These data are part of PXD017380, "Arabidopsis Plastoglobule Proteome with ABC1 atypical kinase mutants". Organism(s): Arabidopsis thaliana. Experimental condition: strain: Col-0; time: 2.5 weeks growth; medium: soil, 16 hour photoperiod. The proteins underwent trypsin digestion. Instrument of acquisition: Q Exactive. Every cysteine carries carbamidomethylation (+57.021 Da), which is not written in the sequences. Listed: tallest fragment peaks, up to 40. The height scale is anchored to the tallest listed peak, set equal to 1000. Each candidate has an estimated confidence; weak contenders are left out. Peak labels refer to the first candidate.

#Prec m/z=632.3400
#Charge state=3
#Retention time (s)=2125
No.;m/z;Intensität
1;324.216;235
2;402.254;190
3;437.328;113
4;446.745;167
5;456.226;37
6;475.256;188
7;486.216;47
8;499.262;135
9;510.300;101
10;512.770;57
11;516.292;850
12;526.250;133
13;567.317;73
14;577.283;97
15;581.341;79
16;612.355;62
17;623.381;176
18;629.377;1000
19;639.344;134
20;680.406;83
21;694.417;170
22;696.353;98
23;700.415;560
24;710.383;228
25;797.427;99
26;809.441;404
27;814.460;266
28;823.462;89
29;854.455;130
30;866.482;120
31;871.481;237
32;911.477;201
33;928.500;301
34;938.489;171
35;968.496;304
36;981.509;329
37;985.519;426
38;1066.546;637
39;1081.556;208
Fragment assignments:
y3 +VQR 402.254
y4 +N 516.292
y5 +L 629.377
y6 +A 700.415
y7 +N 814.460
y8 +G 871.481
y9 +G 928.500
y10 +G 985.519
b6 623.381
b7 +A 694.417
b8 +D 809.441
b12 1081.556
y4-NH3 499.262
y5-NH3 612.355
y7-NH3 797.427
y8-NH3 854.455
y9-NH3 911.477
y10-NH3 968.496
Ranking:
#1 IPIIADADTGGGNALNVQR 99%
Chemical formula: C80H135N25O28; Calculated monoisotopic mass: 1893.9908 Da; Mass error: +3.9 ppm; Intensity explained: 64%; Bond coverage: 11 of 18; Observed mass: 1893.998 Da